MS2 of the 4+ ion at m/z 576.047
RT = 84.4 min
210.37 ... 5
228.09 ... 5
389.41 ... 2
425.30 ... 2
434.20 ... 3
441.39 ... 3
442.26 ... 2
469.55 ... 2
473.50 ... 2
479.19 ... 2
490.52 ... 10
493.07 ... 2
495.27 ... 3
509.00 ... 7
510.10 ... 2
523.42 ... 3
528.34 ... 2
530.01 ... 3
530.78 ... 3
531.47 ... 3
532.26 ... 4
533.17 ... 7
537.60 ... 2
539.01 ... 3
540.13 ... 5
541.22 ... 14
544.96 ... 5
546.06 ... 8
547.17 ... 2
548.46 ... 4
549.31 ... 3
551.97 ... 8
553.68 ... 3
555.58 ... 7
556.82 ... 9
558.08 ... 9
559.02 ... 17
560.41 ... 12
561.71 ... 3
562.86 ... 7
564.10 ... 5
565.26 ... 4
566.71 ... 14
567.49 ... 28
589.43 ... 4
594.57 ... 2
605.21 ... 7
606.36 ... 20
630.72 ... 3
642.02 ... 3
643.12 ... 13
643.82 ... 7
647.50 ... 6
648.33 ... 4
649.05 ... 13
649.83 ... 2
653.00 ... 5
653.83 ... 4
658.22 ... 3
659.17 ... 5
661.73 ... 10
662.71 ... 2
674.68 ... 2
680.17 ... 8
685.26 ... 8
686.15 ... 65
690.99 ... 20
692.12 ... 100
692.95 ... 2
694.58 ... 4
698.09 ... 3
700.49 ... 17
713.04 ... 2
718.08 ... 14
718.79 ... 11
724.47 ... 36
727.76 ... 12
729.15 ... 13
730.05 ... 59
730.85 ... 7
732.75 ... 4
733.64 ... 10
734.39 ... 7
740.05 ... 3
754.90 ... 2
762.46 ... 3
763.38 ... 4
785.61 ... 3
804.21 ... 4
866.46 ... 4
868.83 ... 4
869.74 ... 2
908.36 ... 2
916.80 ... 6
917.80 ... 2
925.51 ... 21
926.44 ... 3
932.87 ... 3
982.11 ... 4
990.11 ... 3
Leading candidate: LNEQYEHASIHLWDLLEGK[+6.0201] - 99%
Chemical formula: C98[13C]6H155N27O32; Monoisotopic mass: 2300.1533 Da; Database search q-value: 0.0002; Organism: Mus musculus; Order not shown by the fragments: E3-I10, W13-L15, L16-K19
Assignments:
- y7, 866.46
- y8 2+, 490.52
- y9 2+, 559.02
- y17 3+, 692.12
- y18 3+, 730.05
- b2, 228.09
- b11 2+, 661.73
- b12 2+, 718.79
- b15 2+, 925.51
- y10-H2O 2+ or y15 3+, 606.36
- y16 3+ or b16-H2O 3+, 649.05

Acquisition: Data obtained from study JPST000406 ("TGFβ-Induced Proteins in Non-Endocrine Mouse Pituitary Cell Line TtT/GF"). Taxon: Mus musculus. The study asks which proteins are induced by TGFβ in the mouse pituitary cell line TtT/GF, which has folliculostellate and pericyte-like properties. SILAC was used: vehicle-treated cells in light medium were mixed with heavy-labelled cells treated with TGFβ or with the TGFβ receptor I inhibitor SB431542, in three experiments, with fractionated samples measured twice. Protein cleavage by trypsin. Instrument of acquisition: LTQ Orbitrap. The fragment scans are low resolution (about ±0.5 m/z).